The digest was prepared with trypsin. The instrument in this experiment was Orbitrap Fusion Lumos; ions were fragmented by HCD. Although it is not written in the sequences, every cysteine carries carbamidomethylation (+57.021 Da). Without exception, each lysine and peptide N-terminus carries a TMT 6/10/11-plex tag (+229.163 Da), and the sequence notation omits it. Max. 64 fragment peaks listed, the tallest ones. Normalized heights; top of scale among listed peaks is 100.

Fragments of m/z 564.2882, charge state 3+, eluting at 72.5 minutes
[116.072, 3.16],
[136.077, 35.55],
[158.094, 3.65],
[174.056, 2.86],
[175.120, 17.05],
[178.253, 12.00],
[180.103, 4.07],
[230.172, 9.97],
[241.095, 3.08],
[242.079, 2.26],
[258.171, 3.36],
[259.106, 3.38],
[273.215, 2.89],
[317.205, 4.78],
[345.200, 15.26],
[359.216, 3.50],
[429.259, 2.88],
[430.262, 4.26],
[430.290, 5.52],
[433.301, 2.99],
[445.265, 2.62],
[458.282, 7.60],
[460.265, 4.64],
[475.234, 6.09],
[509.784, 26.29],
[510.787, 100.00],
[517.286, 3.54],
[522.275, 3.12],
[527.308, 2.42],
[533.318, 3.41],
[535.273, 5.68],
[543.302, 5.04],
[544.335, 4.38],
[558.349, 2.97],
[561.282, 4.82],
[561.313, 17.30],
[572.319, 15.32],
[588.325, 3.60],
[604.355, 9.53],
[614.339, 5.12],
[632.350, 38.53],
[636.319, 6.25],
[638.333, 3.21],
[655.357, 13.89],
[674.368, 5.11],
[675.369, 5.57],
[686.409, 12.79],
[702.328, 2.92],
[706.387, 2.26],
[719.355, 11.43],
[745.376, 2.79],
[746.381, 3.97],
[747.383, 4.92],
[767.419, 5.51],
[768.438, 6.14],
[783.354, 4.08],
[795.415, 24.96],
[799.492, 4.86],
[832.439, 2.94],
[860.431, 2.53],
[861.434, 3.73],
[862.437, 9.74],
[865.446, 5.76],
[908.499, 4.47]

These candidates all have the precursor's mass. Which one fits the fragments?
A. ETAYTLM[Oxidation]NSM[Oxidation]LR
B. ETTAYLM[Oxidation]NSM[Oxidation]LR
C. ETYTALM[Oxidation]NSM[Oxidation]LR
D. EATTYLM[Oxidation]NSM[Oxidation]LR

Option B.

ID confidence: near certain, 99%
Assignments:
b4 632.350
Y immonium 136.077
b5 795.415
b3 561.313
y1 175.120
y5-CH4SO 572.319
y6-CH4SO 719.355
tag ion 230.172
a4 604.355
y5 636.319
a5 767.419
b4-H2O 614.339
b3-H2O 543.302
b2 460.265
b6 908.499
y6 783.354
y1-NH3 158.094
b1 359.216
a3 533.318
y4 522.275
y7-CH4SO 832.439